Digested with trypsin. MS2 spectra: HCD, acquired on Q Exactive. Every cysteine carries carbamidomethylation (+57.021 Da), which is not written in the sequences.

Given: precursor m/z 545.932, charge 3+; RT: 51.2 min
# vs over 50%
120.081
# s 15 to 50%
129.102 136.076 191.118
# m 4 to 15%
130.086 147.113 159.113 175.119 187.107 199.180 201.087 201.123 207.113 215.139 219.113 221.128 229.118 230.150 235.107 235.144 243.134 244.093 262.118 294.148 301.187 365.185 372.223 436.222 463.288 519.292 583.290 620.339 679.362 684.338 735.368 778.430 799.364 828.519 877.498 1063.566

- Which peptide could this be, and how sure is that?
  VSFFNELDTFAAM(ox)K, 0.99

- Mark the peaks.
  120.081: imm(F)
129.102: y1-H2O
191.118: int. FA-CO
436.222: y4
219.113: int. FA
147.113: y1
294.148: y2
735.368: y7-CH4SO
365.185: y3
215.139: int. EL-CO
244.093: int. NE
372.223: y4-CH4SO
187.107: b2
159.113: a2
201.123: int. LD-CO
243.134: int. EL
799.364: y7
235.107: int. SF
207.113: int. SF-CO
583.290: y5
262.118: int. FN
684.338: y6
230.150: y2-CH4SO
229.118: int. LD
519.292: y5-CH4SO
301.187: y3-CH4SO
620.339: y6-CH4SO
130.086: y1-NH3

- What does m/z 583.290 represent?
  Ion: y5. m/z: 583.290. Corresponds to the last 5 residues (FAAMK), charge 1+.

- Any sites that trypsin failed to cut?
  None.